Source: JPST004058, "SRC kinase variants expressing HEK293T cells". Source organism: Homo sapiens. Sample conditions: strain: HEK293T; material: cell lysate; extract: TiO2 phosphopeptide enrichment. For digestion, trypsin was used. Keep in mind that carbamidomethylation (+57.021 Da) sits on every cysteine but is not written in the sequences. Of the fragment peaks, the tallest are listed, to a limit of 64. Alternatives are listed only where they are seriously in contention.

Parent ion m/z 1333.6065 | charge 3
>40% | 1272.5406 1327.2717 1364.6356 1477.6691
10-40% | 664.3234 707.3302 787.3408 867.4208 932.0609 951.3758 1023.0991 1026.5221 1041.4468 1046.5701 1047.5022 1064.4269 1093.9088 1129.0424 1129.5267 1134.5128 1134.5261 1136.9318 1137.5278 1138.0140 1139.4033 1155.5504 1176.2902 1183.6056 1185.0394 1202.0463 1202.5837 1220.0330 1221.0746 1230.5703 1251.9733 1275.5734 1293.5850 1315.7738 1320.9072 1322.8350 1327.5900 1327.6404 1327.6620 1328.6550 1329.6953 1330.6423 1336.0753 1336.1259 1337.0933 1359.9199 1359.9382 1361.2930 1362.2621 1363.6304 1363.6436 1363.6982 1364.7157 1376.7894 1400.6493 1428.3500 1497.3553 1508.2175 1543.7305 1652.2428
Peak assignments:
| m/z | ion |
|---|---|
| 707.3302 | y6 |
| 1230.5703 | y11 |
| 1327.6404 | y12 |
| 664.3234 | y12^2+ |
| 1137.5278 | y21^2+ |
| 1363.6436 | y25^2+ |
| 1272.5406 | b12 |
| 1327.2717 | p-18^3+ |
| 1327.5900 | p-17^3+ |
| 1328.6550 | y12 isotope |
Peptide: NVQQDNSEAGTQPQVQTDAQQTSQSPPSPELTSEENK with an M+1 precursor
Est. probability: 0.30
Other possibilities: NVQQDNSEAGTQPQVQTDAQQTSQ(deam)SPPSPELTSEENK, 0.15; anything else, 0.55
The extra dalton could be deamidation or an isotope peak.